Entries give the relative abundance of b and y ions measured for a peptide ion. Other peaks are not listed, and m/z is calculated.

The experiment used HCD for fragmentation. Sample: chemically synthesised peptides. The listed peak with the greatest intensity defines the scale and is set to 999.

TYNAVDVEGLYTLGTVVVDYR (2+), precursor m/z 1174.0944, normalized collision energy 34
175.119 999 y1
338.182 912 y2
379.161 350 b3
450.198 225 b4
651.346 154 y5
908.484 142 y8
949.499 142 y17^2
1122.615 178 y10
1285.679 170 y11

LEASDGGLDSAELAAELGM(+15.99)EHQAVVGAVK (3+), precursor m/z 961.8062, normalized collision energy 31
147.113 132 y1
243.134 999 b2
246.181 94 y2
314.171 234 b3
317.218 44 y3
374.240 270 y4
401.203 81 b4
454.769 9 y9^2
473.308 193 y5
516.230 68 b5
572.377 83 y6
573.251 29 b6
592.808 9 y11^2
621.319 57 y12^2
630.273 100 b7
643.414 82 y7
677.861 45 y13^2
742.382 30 y14^2
743.357 76 b8
771.472 62 y8
777.901 151 y15^2
813.419 130 y16^2
858.384 31 b9
869.961 135 y17^2
908.531 118 y9
934.483 94 y18^2
970.001 65 y19^2
1013.517 76 y20^2
1016.453 27 b11
1037.574 8 y10
1071.031 151 y21^2
1121.002 7 b22^2
1127.573 55 y22^2
1145.496 8 b12
1156.084 47 y23^2
1184.594 167 y24^2
1184.609 167 y11
1241.631 205 y12
1242.108 59 y25^2
1255.589 18 b25^2
1258.580 31 b13
1285.624 40 y26^2
1321.142 73 y27^2
1329.617 7 b14
1354.715 63 y13
1483.757 9 y14
1554.794 53 y15
1625.832 59 y16
1738.916 23 y17
1867.958 13 y18

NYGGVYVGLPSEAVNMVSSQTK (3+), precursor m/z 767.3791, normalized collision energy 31
147.113 266 y1
248.160 176 y2
278.114 337 b2
335.135 125 b3
376.219 132 y3
392.156 216 b4
463.251 641 y4
491.225 280 b5
550.283 896 y5
649.352 719 y6
654.288 70 b6
689.338 395 y13^2
745.880 51 y14^2
753.357 88 b7
774.390 42 y15^2
780.392 337 y7
810.378 217 b8
894.435 999 y8
905.456 180 y17^2
923.462 380 b9
993.503 214 y9
1020.515 49 b10
1064.541 341 y10
1193.583 192 y11
1236.589 44 b12
1280.615 53 y12
1307.627 65 b13
1377.668 403 y13
1406.695 5 b14
1490.752 20 y14